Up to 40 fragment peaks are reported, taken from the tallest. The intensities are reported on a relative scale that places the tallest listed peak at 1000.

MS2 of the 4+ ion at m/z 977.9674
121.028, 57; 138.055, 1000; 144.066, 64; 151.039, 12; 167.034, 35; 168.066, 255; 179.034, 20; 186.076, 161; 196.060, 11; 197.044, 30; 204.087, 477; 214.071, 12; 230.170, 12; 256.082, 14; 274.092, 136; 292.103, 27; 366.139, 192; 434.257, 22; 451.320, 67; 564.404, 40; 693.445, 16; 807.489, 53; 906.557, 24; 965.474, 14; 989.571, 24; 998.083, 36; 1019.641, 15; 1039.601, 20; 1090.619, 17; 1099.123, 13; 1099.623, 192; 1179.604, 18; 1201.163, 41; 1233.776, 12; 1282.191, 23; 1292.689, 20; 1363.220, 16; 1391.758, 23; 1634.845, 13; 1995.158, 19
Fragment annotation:
451.320	y1 +K(tmtpro)
564.404	y2 +L
693.445	y3 +E
807.489	y4 +N
906.557	y5 +V
1019.641	y6 +L
1233.776	y8 +TL
434.257	b1 +(tmtpro)-E
138.055	oxonium HexNAc fragment
144.066	oxonium HexNAc fragment
168.066	oxonium HexNAc-2H2O
186.076	oxonium HexNAc-H2O
204.087	oxonium HexNAc
274.092	oxonium NeuAc-H2O
292.103	oxonium NeuAc
366.139	oxonium HexHexNAc
998.083	Y0^2+
1099.623	Y1^2+
1201.163	Y2^2+
1282.191	Y3^2+
1363.220	Y4^2+
1995.158	Y0
Candidate: (tmtpro)-EVN(HexNAc4Hex5NeuAc1)DTLLVNELK(tmtpro)
Posterior probability: 90%
Next best: -
Modified residues: a TMTpro tag on the N-terminus, an N-glycan of composition HexNAc4Hex5NeuAc1 on N3 and a TMTpro tag on K12 | Chemical formula: C149[13C]14H272N22[15N]4O81 | Mass error: +2.3 ppm

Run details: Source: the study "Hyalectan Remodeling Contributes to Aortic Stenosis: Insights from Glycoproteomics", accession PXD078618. The sample was obtained from Homo sapiens. The sample: material: aortic valve leaflet; extract: guanidine HCl extract, glycopeptide enriched (HILIC-Z); multiplexed groups: control valve, noncalcified and calcified regions of diseased valve, pooled reference. Protease used: trypsin. Recorded with HCD fragmentation (instrument: Orbitrap Ascend).